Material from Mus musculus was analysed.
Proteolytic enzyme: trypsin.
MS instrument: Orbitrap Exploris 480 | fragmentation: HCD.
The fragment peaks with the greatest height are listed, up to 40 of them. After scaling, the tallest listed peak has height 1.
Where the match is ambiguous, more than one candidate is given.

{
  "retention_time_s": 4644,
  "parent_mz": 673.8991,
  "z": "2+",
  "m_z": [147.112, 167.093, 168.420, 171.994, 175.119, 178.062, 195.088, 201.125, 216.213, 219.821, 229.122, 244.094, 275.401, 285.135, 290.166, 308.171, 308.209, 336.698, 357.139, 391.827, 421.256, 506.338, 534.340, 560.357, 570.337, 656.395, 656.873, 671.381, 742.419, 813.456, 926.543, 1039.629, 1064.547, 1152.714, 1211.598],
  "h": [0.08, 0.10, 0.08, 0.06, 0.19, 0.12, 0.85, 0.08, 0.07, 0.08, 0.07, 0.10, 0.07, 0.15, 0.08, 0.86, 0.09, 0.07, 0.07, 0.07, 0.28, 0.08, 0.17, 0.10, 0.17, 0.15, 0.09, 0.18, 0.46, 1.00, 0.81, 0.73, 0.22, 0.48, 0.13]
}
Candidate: GHLLLAATPGLAGR (confidence 99%)
Mods: none | Mass error: +0.5 ppm | Share of listed intensity explained: 75% | Bonds covered: 8 of 13 | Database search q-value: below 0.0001 | Source protein: Tapasin (Tapbp, Q9R233) | Location: 217-230 | Taxon: Mus musculus
Explained peaks:
813.456	y9
308.171	b3
195.088	b2
926.543	y10
1039.629	y11
1152.714	y12
742.419	y8
421.256	b4
175.119	y1
671.381	y7
534.340	b5
570.337	y6
167.093	a2